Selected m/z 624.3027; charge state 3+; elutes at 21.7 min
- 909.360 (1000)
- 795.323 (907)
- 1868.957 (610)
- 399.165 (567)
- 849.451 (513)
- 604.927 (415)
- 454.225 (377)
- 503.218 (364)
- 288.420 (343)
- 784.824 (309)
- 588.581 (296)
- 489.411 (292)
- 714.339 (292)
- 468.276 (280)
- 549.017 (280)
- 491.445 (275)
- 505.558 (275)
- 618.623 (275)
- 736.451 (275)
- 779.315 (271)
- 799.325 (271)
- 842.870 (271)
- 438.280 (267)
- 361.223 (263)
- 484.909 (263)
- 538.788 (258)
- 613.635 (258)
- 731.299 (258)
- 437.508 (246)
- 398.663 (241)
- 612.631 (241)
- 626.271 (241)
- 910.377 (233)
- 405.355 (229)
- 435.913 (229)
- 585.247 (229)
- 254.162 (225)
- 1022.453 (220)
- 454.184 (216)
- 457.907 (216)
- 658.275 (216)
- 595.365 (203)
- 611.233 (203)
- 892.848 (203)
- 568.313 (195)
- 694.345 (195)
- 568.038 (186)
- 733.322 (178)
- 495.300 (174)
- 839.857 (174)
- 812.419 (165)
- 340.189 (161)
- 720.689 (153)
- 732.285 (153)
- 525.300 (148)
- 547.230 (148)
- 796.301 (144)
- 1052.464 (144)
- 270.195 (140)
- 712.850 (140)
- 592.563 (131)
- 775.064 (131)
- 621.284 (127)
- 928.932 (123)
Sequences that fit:
#1 LRPAGQPELNPSSDM[Oxidation]DK: 0.90
Chemical formula: C77H127N23O29S | Calculated monoisotopic mass: 1869.8891 Da | Share of listed intensity explained: 28% | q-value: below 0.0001
Assigned peaks: b_2 270.195 | b_4 438.280 | int(PELN) 454.225 | b_5 495.300 | y_9-NH3²⁺ 503.218 | b_10²⁺ 538.788 | y_5 611.233 | precursor-NH3³⁺ 618.623 | y_7 795.323 | b_8 849.451 | y_8 909.360 | y_9 1022.453

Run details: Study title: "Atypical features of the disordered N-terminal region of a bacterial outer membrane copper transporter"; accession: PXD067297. The sample analysed here came from Caulobacter vibrioides NA1000. Conditions of this sample: strain: NA1000; medium: PYE. Proteolysis: trypsin. Source instrument: timsTOF Pro.